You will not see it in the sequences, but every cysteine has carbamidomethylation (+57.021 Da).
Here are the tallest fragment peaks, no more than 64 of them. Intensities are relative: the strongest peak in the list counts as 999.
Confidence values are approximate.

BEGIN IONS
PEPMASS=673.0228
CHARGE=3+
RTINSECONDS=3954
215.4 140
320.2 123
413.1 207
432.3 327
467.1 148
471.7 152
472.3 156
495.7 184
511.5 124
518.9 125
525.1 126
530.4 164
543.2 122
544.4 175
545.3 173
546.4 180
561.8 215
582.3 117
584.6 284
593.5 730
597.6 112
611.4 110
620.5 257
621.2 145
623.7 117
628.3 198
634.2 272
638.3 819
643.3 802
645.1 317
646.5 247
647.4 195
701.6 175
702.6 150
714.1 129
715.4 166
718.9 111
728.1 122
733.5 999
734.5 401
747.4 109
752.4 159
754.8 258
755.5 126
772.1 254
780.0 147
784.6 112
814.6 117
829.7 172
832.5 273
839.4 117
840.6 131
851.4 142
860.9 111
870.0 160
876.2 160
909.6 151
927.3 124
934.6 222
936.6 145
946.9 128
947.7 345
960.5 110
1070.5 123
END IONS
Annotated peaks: y4 = 432.3, y5 = 545.3, y6 = 646.5, y7 = 733.5, y8 = 832.5, y9 = 947.7, b9 = 1070.5, b10^2 = 593.5, y8-H2O = 814.6, b13-H2O^2 = 728.1, y12^2 or b11^2 = 643.3, b6-NH3 or y7-H2O = 715.4, y7+i = 734.5
Call: FPRPM[+15.9949]SPLQDVSTIIGSR (very high)
Molecular formula: C88H145N25O27S
Share of listed intensity explained: 35%
Cleavages seen: 6 of 17
Observed mass: 2016.047 Da

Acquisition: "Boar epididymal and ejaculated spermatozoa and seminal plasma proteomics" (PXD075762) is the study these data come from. The sample was prepared from Sus scrofa domesticus. Sample details: strain: Pietrain; material: epididymal spermatozoa; health: mature fertile; fraction: gel band 18; extract: SDS extraction, SDS-PAGE in-gel tryptic digest. Protease used: trypsin. Precursors were fragmented using CID; instrument: LTQ Orbitrap Velos. MS2 resolution: low (0.5 m/z tolerance).